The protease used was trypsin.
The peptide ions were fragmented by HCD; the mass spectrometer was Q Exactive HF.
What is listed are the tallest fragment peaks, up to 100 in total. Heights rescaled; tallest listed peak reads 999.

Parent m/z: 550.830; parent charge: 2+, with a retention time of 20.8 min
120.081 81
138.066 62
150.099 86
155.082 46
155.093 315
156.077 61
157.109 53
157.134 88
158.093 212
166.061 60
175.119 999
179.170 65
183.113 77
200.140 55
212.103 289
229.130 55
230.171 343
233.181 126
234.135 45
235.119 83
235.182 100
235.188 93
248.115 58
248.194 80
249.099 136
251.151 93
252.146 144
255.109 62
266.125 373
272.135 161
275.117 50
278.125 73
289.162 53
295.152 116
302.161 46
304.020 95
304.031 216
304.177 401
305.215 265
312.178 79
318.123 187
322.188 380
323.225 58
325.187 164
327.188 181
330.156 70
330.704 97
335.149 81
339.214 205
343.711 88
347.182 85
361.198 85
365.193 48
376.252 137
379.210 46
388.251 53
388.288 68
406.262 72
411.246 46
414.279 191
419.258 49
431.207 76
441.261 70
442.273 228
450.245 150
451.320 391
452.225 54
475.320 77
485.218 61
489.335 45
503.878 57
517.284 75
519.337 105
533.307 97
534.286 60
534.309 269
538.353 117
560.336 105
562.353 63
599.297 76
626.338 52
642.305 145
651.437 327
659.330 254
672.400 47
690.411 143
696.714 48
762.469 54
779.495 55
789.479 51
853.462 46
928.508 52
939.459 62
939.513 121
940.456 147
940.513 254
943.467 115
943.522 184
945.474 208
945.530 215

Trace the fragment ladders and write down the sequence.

The precursor has m/z 550.830 and charge 2+, which gives a neutral mass of 1099.645 Da.

y series | from C-terminus | start H2O + H+ (19.018):
y1 175.119: +156.101 = R
y2 312.178: +137.059 = H
y3 411.246: +99.068 = V
y5 626.338: +215.092 = a gap (could be N + T, or Q + S, in either order)
End of the y ladder to MH+: 474.31 = a gap (could be A + V, or G + L/I, after taking off the terminal +304.21, in either order)

b ladder from the N-terminus, baseline proton = 1.007:
b1 376.252: +375.245 = A with the terminal +304.21
b2 475.320: +99.068 = V
b3 562.353: +87.033 = S
b4 690.411: +128.058 = Q
b5 789.479: +99.068 = V
What is left from the last b ion to MH+ less water: 293.16 = a gap (could be H + R, in either order)

The peptide in the match is (tmtpro)-AVSQVHR, at 1099.642 Da by calculation.

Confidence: confident, 98%
Interpreted peaks:
mz,ion
157.109,y1-H2O
158.093,y1-NH3
175.119,y1
295.152,y2-NH3
305.215,whole tag
312.178,y2
376.252,b1
411.246,y3
475.320,b2
562.353,b3
626.338,y5
672.400,b4-H2O
690.411,b4
789.479,b5